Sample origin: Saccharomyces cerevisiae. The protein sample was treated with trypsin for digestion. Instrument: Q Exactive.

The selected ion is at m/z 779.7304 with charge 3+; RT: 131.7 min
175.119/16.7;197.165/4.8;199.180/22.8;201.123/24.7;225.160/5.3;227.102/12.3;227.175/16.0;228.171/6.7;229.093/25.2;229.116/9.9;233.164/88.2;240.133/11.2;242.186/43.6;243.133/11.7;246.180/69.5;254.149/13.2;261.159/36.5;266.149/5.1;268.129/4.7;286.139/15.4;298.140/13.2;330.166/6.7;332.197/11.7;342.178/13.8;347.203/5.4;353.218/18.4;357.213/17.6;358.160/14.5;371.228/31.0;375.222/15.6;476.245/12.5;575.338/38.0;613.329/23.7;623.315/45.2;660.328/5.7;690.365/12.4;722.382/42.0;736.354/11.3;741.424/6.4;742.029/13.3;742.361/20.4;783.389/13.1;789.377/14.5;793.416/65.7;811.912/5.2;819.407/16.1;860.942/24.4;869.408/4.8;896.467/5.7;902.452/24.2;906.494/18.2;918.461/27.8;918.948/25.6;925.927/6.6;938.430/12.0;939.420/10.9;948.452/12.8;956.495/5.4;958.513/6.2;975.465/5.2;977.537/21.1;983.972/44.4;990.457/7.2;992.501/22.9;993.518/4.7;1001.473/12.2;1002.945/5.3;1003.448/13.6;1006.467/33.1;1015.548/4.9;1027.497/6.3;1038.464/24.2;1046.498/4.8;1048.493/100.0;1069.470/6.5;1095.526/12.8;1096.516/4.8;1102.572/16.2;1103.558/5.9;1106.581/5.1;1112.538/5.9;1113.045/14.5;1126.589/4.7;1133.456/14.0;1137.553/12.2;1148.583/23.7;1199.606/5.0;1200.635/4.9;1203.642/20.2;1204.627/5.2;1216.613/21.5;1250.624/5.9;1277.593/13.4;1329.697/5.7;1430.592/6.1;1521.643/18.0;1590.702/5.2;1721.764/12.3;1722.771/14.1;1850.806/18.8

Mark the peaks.
y2 +VK 246.18
y3 +E 375.22
y5 +SL 575.34
y6 +D 690.37
y7 +E 819.41
y8 +E 948.45
y9 +F 1095.53
y14++ 860.94
y15++ +D 918.46
y16++ +M 983.97
y17++ +E 1048.49
y18++ +K 1112.54
y18+++ 742.03
b2 +LK 242.19
b3 +E 371.23
b17++ 1046.50
y2-H2O 228.17
y3-H2O 357.21
y16-NH3++ 975.47
b2-NH3 225.16
b3-H2O 353.22
internal-SLE 330.17
y18+++ 13C 742.36
y18++ 13C 1113.05

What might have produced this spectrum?
LKEMDVLRQEFEEDSLEVK [90%]